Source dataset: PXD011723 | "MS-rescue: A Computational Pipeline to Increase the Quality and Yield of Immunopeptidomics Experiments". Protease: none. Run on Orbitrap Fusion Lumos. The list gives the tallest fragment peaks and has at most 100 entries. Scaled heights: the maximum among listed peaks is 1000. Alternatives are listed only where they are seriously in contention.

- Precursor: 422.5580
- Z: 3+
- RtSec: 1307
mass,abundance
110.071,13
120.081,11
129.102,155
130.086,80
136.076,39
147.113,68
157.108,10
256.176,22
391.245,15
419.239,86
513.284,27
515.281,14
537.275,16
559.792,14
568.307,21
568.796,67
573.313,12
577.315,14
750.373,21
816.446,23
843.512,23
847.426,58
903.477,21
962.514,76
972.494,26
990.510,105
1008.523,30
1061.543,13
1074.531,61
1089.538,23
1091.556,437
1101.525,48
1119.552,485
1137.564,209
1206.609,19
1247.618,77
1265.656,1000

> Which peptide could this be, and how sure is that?
#1 RVYPGSRSSEK	0.99

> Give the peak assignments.
y1-18 (129.10), y1-17 (130.09), imm Y (136.08), y1 (147.11), b2 (256.18), a3 (391.25), b3 (419.24), b5 (573.31), y7 (750.37), b7 (816.45), y8 (847.43), b8 (903.48), a9 (962.51), b9-18 (972.49), b9 (990.51), a10 (1091.56), b10 (1119.55), precursor (1265.66)

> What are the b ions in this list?
b2, b3, b5, b7, b8, b9 and b10.

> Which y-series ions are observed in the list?
y1, y7 and y8.

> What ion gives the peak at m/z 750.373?
Ion: y7. m/z: 750.373. Corresponds to the last 7 residues (GSRSSEK), charge 1+.

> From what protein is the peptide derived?
Mitogen-activated protein kinase-binding protein 1 (MAPKBP1, O60336), residues 982 to 992.